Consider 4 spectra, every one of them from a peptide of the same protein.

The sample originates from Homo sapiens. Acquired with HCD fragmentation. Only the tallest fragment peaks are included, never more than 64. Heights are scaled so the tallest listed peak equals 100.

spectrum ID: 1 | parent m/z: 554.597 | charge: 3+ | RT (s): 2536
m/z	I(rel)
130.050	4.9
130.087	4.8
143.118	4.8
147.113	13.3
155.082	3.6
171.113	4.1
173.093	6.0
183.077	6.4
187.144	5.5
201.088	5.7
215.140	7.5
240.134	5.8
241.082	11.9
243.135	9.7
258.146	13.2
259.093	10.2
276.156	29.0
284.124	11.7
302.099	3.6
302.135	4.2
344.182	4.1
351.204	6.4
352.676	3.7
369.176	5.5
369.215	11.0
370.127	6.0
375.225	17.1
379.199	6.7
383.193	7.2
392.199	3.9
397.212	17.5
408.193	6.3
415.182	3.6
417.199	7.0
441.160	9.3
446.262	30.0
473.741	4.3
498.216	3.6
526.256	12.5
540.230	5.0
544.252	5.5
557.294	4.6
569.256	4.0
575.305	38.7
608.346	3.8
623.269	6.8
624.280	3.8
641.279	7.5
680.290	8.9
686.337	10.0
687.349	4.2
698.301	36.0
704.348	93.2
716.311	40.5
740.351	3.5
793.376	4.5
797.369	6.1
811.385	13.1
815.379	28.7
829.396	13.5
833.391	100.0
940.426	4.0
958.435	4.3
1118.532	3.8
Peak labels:
| m/z | ion |
|---|---|
| 147.113 | y1 |
| 276.156 | y2 |
| 375.225 | y3 |
| 446.262 | y4 |
| 575.305 | y5 |
| 704.348 | y6 |
| 352.676 | y6^2+ |
| 833.391 | y7 |
| 417.199 | y7^2+ |
| 473.741 | y8^2+ |
| 1118.532 | y10 |
| 201.088 | b2 |
| 302.135 | b3 |
| 716.311 | b7 |
| 829.396 | b8 |
| 958.435 | b9 |
| 130.087 | y1-NH3 |
| 258.146 | y2-H2O |
| 557.294 | y5-H2O |
| 686.337 | y6-H2O |
| 815.379 | y7-H2O |
| 408.193 | y7-H2O^2+ |
| 183.077 | b2-H2O |
| 284.124 | b3-H2O |
| 397.212 | b4-H2O |
| 526.256 | b5-H2O |
| 641.279 | b6-H2O |
| 698.301 | b7-H2O |
| 811.385 | b8-H2O |
| 940.426 | b9-H2O |
| 173.093 | a2 |
| 143.118 | GL-CO internal |
| 171.113 | GL internal |
| 187.144 | TL-CO internal |
| 215.140 | TL internal |
| 241.082 | EE-H2O internal |
| 243.135 | LE internal |
| 259.093 | EE internal |
| 302.099 | EDG internal |
| 344.182 | TLE internal |
| 415.182 | LEDG internal |
Top hit: EATLEDGLEEEAVEK [secure]

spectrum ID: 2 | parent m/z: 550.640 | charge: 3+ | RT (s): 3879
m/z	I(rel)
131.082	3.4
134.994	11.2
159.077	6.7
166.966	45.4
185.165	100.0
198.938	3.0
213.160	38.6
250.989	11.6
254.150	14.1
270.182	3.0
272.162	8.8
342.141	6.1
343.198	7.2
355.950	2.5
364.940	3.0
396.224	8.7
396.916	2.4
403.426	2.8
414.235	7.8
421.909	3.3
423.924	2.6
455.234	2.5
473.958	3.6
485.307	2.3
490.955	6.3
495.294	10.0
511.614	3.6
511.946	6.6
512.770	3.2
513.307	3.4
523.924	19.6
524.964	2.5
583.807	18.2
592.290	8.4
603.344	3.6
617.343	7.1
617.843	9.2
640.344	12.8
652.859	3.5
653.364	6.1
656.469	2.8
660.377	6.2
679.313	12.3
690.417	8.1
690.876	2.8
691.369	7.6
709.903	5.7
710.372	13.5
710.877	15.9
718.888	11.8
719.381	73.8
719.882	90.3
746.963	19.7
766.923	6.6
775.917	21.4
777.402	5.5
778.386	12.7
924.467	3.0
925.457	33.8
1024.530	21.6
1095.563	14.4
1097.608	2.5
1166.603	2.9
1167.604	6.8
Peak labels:
| m/z | ion |
|---|---|
| 342.141 | y3 |
| 455.234 | y4 |
| 592.290 | y5 |
| 679.313 | y6 |
| 778.386 | y7 |
| 925.457 | y8 |
| 1024.530 | y9 |
| 512.770 | y9^2+ |
| 1095.563 | y10 |
| 1166.603 | y11 |
| 583.807 | y11^2+ |
| 640.344 | y12^2+ |
| 690.876 | y13^2+ |
| 719.381 | y14^2+ |
| 775.917 | y15^2+ |
| 213.160 | b2 |
| 270.182 | b3 |
| 710.372 | y14-H2O^2+ |
| 766.923 | y15-H2O^2+ |
| 185.165 | a2 |
| 131.082 | GT-CO internal |
| 159.077 | GT internal |
| 254.150 | LGT-H2O internal |
| 272.162 | LGT internal |
| 343.198 | GTLA internal |
| 710.877 | y14-H2O^2+ isotope |
| 719.882 | y14^2+ isotope |
Top hit: VLGTLAAVFVSHLHAD [secure]

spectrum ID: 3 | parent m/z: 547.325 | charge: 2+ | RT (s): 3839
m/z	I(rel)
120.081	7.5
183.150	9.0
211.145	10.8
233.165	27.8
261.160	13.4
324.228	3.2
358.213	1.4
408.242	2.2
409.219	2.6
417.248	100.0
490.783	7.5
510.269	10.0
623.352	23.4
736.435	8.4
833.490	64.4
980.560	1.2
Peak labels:
| m/z | ion |
|---|---|
| 409.219 | y3 |
| 510.269 | y4 |
| 623.352 | y5 |
| 736.435 | y6 |
| 833.490 | y7 |
| 417.248 | y7^2+ |
| 980.560 | y8 |
| 490.783 | y8^2+ |
| 261.160 | b2 |
| 358.213 | b3 |
| 408.242 | y7-H2O^2+ |
| 233.165 | a2 |
| 183.150 | PL-CO internal |
| 211.145 | PL internal |
| 324.228 | PLL internal |
| 120.081 | immonium F |
Top hit: IFPLLTSFR [secure]

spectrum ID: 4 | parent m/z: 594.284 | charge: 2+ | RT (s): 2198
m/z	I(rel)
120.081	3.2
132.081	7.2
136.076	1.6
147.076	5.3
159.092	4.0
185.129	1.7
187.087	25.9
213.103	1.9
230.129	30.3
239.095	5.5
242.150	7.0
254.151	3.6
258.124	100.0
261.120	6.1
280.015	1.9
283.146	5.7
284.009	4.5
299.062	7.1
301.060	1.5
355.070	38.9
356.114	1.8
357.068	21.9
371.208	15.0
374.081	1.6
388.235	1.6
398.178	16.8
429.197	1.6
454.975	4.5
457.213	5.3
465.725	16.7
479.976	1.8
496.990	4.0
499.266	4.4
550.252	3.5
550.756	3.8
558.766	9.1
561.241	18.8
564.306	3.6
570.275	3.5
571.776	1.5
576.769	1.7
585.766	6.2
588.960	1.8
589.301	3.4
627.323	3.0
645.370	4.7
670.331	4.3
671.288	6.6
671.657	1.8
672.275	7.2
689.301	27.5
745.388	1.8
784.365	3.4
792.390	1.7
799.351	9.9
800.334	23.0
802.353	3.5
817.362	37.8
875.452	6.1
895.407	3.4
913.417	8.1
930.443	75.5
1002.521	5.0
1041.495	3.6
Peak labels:
| m/z | ion |
|---|---|
| 147.076 | y1 |
| 261.120 | y2 |
| 398.178 | y3 |
| 561.241 | y4 |
| 689.301 | y5 |
| 817.362 | y6 |
| 930.443 | y7 |
| 465.725 | y7^2+ |
| 558.766 | y8^2+ |
| 258.124 | b2 |
| 371.208 | b3 |
| 499.266 | b4 |
| 627.323 | b5 |
| 1041.495 | b8 |
| 672.275 | y5-NH3 |
| 800.334 | y6-NH3 |
| 913.417 | y7-NH3 |
| 457.213 | y7-NH3^2+ |
| 550.252 | y8-NH3^2+ |
| 230.129 | a2 |
| 585.766 | precursor-NH3^2+ |
| 242.150 | LQ internal |
| 136.076 | immonium Y |
| 159.092 | immonium W |
| 550.756 | y8-NH3^2+ isotope |
Top hit: AWLQQYHNQ [secure]

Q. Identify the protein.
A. Zinc phosphodiesterase ELAC protein 2 (ELAC2, Q9BQ52).

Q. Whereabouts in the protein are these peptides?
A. IFPLLTSFR (396-404), VLGTLAAVFVSHLHAD (535-550), AWLQQYHNQ (586-594), EATLEDGLEEEAVEK (686-700).

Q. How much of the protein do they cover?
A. Coverage 6% (49/826 residues).